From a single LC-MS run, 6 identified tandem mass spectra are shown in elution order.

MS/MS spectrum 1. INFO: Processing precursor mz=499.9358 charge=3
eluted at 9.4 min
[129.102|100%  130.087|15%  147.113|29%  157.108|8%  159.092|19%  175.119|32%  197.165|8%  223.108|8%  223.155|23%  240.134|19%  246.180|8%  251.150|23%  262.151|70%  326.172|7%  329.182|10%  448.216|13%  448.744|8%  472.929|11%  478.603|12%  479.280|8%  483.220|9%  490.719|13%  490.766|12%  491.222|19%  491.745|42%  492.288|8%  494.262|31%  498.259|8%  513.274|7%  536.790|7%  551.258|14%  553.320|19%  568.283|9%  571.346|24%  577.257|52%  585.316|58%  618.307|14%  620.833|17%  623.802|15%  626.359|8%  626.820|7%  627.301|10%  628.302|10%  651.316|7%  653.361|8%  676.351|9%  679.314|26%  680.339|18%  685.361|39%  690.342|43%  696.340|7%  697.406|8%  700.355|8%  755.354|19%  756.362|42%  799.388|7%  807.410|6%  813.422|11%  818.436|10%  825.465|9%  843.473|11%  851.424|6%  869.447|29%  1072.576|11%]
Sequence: KEAPPM(ox)EKPEVVK
Estimated confidence: almost certain, 99%
Chemical formula: C66H112N16O21S
Monoisotopic mass: 1496.7909 Da
Backbone bonds with an ion: 8 of 12
Peak assignments: 129.10 y1-H2O, 130.09 y1-NH3, 147.11 y1, 240.13 b2-H2O, 246.18 y2, 262.15 b5++, 326.17 internal PEV, 329.18 b3, 478.60 prec-CH4SO+++, 494.26 prec-NH3+++, 536.79 y9++, 553.32 y10-CH4SO++, 568.28 b10-H2O++, 571.35 y5, 585.32 y10++, 618.31 b11-NH3++, 620.83 y11++, 626.82 b11++, 653.36 y12-CH4SO++, 676.35 b12++, 685.36 y12++, 696.34 internal PPM(ox)EKP, 1072.58 y9

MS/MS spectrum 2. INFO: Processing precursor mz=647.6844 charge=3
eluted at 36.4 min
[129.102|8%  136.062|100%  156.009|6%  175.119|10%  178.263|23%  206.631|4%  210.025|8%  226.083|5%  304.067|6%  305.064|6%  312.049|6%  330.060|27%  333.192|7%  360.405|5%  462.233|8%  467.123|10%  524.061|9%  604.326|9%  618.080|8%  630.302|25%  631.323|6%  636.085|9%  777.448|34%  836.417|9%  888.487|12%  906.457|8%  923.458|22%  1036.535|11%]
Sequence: IQRPPEDSIQPYEKIK
Estimated confidence: highly likely, 90%
Chemical formula: C87H141N23O27
Monoisotopic mass: 1940.0367 Da
Backbone bonds with an ion: 5 of 15
Peak assignments: 129.10 y1-H2O, 462.23 b8++, 631.32 b11++, 777.45 y6, 836.42 b7, 888.49 y7-NH3, 923.46 b8, 1036.54 b9

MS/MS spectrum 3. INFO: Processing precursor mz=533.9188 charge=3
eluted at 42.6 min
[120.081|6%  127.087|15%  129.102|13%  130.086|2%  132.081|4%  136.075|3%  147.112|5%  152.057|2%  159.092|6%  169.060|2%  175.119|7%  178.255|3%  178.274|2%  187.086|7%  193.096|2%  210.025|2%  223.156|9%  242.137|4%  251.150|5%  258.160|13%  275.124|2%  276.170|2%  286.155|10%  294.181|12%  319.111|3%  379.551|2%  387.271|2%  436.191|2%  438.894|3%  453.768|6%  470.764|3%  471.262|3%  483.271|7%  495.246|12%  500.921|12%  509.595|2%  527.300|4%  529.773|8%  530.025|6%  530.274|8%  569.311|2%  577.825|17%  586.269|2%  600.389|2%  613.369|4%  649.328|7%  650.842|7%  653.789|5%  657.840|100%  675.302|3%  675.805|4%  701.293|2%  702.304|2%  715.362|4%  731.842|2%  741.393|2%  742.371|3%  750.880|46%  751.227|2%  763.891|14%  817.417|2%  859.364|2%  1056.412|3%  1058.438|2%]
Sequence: HIGYDDSAKGFDFK
Estimated confidence: highly likely, 90%
Chemical formula: C73H102N18O23
Monoisotopic mass: 1598.7365 Da
Backbone bonds with an ion: 7 of 13
Peak assignments: 120.08 immonium F, 129.10 y1-H2O, 130.09 y1-NH3, 136.08 immonium Y, 147.11 y1, 223.16 a2, 251.15 b2, 276.17 y2-H2O, 294.18 y2, 586.27 b5, 653.79 b12++, 675.30 y12++, 675.81 y12++ 13C, 701.29 b6, 731.84 y13++, 741.39 y6, 859.36 b8

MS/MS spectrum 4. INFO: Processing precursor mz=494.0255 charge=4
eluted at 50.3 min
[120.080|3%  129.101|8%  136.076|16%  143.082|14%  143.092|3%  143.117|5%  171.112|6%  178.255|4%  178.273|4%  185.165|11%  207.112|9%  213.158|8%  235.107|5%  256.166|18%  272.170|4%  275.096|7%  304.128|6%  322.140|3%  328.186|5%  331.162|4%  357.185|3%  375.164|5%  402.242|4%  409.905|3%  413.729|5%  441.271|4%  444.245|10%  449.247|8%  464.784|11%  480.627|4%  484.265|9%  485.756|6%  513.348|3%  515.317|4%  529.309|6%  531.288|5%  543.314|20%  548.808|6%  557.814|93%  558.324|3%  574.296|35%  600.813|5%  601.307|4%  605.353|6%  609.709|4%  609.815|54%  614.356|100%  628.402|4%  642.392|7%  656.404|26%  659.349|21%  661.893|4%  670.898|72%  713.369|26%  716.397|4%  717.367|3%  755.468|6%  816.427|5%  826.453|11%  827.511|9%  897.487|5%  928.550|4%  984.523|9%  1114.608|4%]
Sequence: SKDIVLVAYSALGSHREK
Estimated confidence: almost certain, 99%
Chemical formula: C87H145N25O27
Monoisotopic mass: 1972.0742 Da
Backbone bonds with an ion: 10 of 17
Peak assignments: 129.10 y1-H2O, 136.08 immonium Y, 304.13 internal AYS-H2O, 322.14 internal AYS, 328.19 internal DIV, 331.16 b3, 357.19 y6++, 413.73 y7++, 441.27 internal DIVL, 444.25 b4, 449.25 y8++, 515.32 a5, 543.31 b5, 574.30 y10++, 600.81 y11-H2O++, 601.31 y11-NH3++, 609.82 y11++, 628.40 a6, 656.40 b6, 659.35 y12++, 713.37 y6, 755.47 b7, 826.45 y7, 897.49 y8, 984.52 y9

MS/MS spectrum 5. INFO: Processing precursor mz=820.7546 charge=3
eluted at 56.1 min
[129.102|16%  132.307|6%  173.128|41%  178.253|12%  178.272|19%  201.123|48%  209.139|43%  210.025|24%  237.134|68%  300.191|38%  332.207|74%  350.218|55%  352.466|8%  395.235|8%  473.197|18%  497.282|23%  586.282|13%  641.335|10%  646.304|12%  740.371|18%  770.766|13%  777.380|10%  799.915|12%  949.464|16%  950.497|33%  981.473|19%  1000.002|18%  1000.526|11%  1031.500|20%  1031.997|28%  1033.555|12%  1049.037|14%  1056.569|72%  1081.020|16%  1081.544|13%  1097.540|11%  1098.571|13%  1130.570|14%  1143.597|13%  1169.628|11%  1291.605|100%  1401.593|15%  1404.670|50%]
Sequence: SIVVTNYEESIKM(ox)PINEPAPGR
Estimated confidence: highly likely, 90%
Chemical formula: C107H174N28O36S
Monoisotopic mass: 2459.2366 Da
Backbone bonds with an ion: 7 of 21
Peak assignments: 173.13 a2, 201.12 b2, 300.19 b3, 497.28 y5, 740.37 y7, 950.50 y9, 1031.50 y18++, 1032.00 y18++ 13C, 1049.04 y19-CH4SO++, 1081.02 y19++, 1097.54 y10, 1098.57 y20-CH4SO++, 1130.57 y20++

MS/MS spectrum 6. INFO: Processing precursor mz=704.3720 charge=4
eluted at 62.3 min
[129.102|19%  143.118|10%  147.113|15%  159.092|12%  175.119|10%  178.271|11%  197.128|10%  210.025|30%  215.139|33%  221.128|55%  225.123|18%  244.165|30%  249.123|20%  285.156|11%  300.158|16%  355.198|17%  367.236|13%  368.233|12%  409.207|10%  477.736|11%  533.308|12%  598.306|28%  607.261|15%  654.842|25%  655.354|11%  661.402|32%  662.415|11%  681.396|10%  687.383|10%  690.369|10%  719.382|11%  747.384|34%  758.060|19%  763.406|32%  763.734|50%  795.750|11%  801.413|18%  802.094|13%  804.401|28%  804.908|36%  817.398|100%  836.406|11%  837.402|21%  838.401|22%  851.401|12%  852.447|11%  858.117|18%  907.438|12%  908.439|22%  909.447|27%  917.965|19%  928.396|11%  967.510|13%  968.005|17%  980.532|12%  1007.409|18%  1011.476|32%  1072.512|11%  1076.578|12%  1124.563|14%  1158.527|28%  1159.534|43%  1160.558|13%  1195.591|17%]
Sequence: ELGLNPEKVNINGGAIALGHPLGASGC(cam)R
Estimated confidence: almost certain, 99%
Chemical formula: C120H200N38O38S
Monoisotopic mass: 2813.4606 Da
Backbone bonds with an ion: 17 of 27
Peak assignments: 175.12 y1, 215.14 a2, 225.12 b2-H2O, 285.16 internal GLN, 300.16 b3, 355.20 internal PEK, 409.21 y8++, 477.74 y9++, 598.31 y12++, 607.26 y6, 654.84 y13++, 681.40 internal PEKVNI, 690.37 y14++, 747.38 y16++, 763.41 y23+++, 763.73 y23+++ 13C, 801.41 y24+++, 804.40 y17++, 804.91 y17++ 13C, 817.40 y8, 852.45 y18-NH3++, 858.12 y26+++, 909.45 y19-NH3++, 917.97 y19++, 967.51 y20++, 968.01 y20++ 13C, 980.53 b9, 1011.48 y10, 1076.58 b10-H2O, 1124.56 y11, 1195.59 y12

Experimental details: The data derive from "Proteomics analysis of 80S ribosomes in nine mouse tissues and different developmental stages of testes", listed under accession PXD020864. The specimen is from Mus musculus. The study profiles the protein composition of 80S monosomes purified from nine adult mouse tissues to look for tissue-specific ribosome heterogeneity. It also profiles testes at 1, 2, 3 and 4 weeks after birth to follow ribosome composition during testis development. Experimental condition: material: liver; time: adult; extract: 80S ribosome (monosome) proteins. The proteins had been digested by trypsin. Spectra from Orbitrap Fusion Lumos, fragmentation method HCD.